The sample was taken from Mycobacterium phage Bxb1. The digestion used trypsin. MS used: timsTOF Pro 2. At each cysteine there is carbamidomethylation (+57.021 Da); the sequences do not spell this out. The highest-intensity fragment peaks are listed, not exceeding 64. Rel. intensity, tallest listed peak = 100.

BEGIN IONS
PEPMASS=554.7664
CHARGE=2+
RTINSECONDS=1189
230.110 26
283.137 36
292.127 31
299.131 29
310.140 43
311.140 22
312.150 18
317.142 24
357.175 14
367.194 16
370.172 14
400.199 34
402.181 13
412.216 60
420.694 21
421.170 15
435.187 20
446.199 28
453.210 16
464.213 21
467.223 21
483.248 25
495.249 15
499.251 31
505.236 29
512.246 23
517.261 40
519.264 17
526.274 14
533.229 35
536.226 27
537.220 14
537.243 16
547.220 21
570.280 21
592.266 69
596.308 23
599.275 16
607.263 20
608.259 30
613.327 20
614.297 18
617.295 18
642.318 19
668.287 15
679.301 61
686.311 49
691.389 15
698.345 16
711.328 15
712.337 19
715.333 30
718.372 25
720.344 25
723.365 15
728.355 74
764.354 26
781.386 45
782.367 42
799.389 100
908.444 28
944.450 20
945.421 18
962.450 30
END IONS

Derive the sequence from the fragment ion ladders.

Precursor m/z 554.7664, charge 2+, neutral mass 1107.518 Da.

y series (read from the C-terminus; start 19.018, water plus a proton):
y2 310.140: +291.122 = maybe Q + Y; order not shown
y ion 592.266: +282.126 = residues not identified by this step
y ion 679.301: +87.035 = S
From the last y ion to the intact peptide (MH+): 429.22 = residues not identified by this step

Reading the b ions from the N-terminus, with a proton (1.007) as the start:
b2 230.110: +229.103 = maybe Q + T; order not shown
b3 317.142: +87.032 = S
b5 517.261: +200.119 = maybe L/I + S, or T + V; order not shown
b7 728.355: +211.094 = maybe N + P; order not shown
b8 799.389: +71.034 = A
b9 962.450: +163.061 = Y
Delta (MH+ - H2O - last b): 128.06 = Q

Given the precursor mass, the b ion at 317.142 and the y ion at 679.301 break bonds that are 113.09 apart: L/I

Putting the steps together: <gap 229.103>SLS<gap 211.094>AYQ. This is not a full sequence. Read L as L or I.

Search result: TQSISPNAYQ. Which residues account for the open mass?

229.103 = TQ (calculated 229.106)
211.094 = PN (calculated 211.096)
Peptide mass: 1107.520 Da (calculated).

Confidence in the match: high
Assigned peaks:
230.110	b2
283.137	internal-PNA
292.127	y2-H2O
299.131	b3-H2O
310.140	y2
317.142	b3
370.172	internal-SPNA
412.216	b4-H2O
446.199	internal-PNAY
499.251	b5-H2O
517.261	b5
592.266	y5
596.308	b6-H2O
679.301	y6
711.328	b7-NH3
728.355	b7
781.386	b8-H2O
782.367	b8-NH3
799.389	b8
944.450	b9-H2O
945.421	b9-NH3
962.450	b9